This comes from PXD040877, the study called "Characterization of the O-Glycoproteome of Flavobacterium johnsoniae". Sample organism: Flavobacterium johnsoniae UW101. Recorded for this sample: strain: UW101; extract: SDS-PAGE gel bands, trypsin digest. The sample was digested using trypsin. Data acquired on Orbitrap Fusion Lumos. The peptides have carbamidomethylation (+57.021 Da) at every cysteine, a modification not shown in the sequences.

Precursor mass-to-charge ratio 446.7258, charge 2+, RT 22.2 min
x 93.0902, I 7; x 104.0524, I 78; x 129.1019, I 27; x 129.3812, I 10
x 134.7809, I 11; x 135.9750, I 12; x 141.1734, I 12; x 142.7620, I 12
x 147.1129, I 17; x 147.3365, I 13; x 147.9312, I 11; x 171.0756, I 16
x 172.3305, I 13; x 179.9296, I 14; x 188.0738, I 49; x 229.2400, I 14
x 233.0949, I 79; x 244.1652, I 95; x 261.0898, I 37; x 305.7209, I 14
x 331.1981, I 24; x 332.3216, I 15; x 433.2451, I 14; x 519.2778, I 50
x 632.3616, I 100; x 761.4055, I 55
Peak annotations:
y1	147.1129
y2	244.1652
y3	331.1981
y5	519.2778
y6	632.3616
y7	761.4055
b2	261.0898
y1-H2O	129.1019
a2	233.0949
immonium M	104.0524
Proposed sequence: MELSTSPK, 99%
Monoisotopic mass: 891.4372 Da; Precursor error: -0.1 ppm; Matched intensity: 70%; Backbone bonds with an ion: 6 of 7; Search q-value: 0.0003; Protein: Hypothetical lipoprotein (Fjoh_2433, A5FH58); Taxon: Flavobacterium johnsoniae; Measured neutral mass: 891.437 Da